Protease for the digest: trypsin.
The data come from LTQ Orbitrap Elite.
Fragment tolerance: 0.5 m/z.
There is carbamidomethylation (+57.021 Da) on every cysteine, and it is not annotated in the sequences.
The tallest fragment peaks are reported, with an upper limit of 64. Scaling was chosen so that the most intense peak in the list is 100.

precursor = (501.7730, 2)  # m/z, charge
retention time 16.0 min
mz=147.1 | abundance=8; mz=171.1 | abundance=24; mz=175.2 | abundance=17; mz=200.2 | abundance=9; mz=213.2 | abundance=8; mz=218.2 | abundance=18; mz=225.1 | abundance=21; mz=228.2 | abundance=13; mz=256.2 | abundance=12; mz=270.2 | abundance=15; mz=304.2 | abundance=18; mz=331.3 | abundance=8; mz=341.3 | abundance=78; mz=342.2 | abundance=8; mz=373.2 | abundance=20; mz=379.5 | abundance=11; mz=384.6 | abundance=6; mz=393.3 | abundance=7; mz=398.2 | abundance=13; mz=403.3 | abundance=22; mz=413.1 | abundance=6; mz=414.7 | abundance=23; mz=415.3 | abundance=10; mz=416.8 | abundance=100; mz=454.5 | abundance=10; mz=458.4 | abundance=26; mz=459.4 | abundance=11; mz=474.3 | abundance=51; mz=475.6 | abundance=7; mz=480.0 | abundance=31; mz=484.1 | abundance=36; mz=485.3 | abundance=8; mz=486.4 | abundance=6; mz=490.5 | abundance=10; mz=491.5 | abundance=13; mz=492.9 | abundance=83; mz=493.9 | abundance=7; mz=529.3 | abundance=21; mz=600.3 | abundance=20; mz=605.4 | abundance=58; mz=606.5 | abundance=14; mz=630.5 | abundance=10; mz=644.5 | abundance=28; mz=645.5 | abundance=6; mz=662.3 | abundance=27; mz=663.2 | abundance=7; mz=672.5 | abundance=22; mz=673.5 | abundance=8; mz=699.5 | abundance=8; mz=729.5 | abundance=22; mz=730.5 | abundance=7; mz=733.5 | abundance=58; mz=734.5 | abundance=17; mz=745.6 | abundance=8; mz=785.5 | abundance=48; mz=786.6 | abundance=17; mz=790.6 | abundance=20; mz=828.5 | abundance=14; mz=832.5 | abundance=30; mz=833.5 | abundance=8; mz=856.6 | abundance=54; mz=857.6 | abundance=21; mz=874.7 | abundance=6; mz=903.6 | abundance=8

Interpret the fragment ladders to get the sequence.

The precursor m/z of 501.7730 at charge 2+ translates to a neutral mass of 1001.531 Da.

From a start of water plus a proton (19.018), the y ions read from the C-terminal end:
y1 175.2: +156.2 = R
y2 304.2: +129.0 = E
y3 403.3: +99.1 = V
y4 474.3: +71.0 = A
y5 605.4: +131.1 = M
y6 733.5: +128.1 = K/Q
y7 832.5: +99.0 = V
y8 903.6: +71.1 = A
From the last y ion to the intact peptide (MH+): 98.9 = V

b ladder (N-terminus first), start = proton (1.007):
b2 171.1: +170.1 = a gap that could be A + V, or G + L/I
b3 270.2: +99.1 = V
b4 398.2: +128.0 = K/Q
b5 529.3: +131.1 = M
b6 600.3: +71.0 = A
b7 699.5: +99.2 = V
b8 828.5: +129.0 = E
Gap between the last b ion and the whole peptide (MH+, less water): 156.0 = R

The peptide matched here is VAVQMAVER; its mass is calculated as 1001.533 Da. The masses do not tell K from Q, so that choice is not read from the ladders.

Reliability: 0.99
Fragment ions:
175.2,y1 +R
304.2,y2 +E
403.3,y3 +V
474.3,y4 +A
605.4,y5 +M
733.5,y6 +Q
832.5,y7 +V
416.8,y7(2+)
903.6,y8 +A
171.1,b2 +VA
270.2,b3 +V
398.2,b4 +Q
529.3,b5 +M
600.3,b6 +A
699.5,b7 +V
828.5,b8 +E
492.9,parent-H2O(2+)
606.5,y5+i
734.5,y6+i
833.5,y7+i